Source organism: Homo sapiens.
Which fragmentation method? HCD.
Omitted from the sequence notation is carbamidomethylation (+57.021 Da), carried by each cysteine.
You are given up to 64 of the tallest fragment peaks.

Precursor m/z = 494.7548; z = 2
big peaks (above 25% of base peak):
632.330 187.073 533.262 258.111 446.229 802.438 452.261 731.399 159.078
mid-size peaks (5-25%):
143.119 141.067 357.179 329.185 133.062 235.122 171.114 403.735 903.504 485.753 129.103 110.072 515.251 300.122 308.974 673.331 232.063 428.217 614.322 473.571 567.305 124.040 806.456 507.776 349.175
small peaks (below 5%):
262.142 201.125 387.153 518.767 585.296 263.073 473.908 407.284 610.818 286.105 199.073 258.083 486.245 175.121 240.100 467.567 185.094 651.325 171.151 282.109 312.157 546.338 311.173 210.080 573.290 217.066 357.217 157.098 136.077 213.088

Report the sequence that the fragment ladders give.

Given a precursor m/z of 494.7548 and a charge of 2+, the neutral mass equals 987.495 Da.

y ions: C-terminus first, starting mass water plus a proton (19.018):
y2 262.142: +243.124 = a gap consistent with D + K, or R + S
y3 349.175: +87.033 = S
y4 446.229: +97.054 = P
y5 533.262: +87.033 = S
y6 632.330: +99.068 = V
y7 731.399: +99.069 = V
y8 802.438: +71.039 = A
Last y -> MH+ (whole peptide): 186.06 = a gap consistent with W, or A + D, or E + G

In the b series, reading runs from the N-terminus and begins at a proton (1.007):
b 187.073: +186.066 = a gap consistent with W, or A + D, or E + G
b 258.111: +71.038 = A
b 357.179: +99.068 = V

From these steps alone: {186.066}AVVSPS{243.124}.

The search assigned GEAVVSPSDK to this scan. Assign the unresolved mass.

186.066 = GE (calculated 186.064)
243.124 = DK (calculated 243.122)
The peptide's calculated mass is 987.487 Da.

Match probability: 99%
Labelled peaks:
- y1-H2O, 129.103
- int AV-CO, 143.119
- int SP-CO, 157.098
- a2, 159.078
- int AV, 171.114
- int SP, 185.094
- b2, 187.073
- b3-H2O, 240.100
- b3, 258.111
- y2, 262.142
- int PSD-H2O, 282.109
- int PSD, 300.122
- a4, 329.185
- y3, 349.175
- b4, 357.179
- int AVVS, 357.217
- int SPSD, 387.153
- y4-H2O, 428.217
- y4, 446.229
- prec-H2O++, 485.753
- prec-NH3++, 486.245
- y5-H2O, 515.251
- y5, 533.262
- y6-H2O, 614.322
- y6, 632.330
- y7, 731.399
- y8, 802.438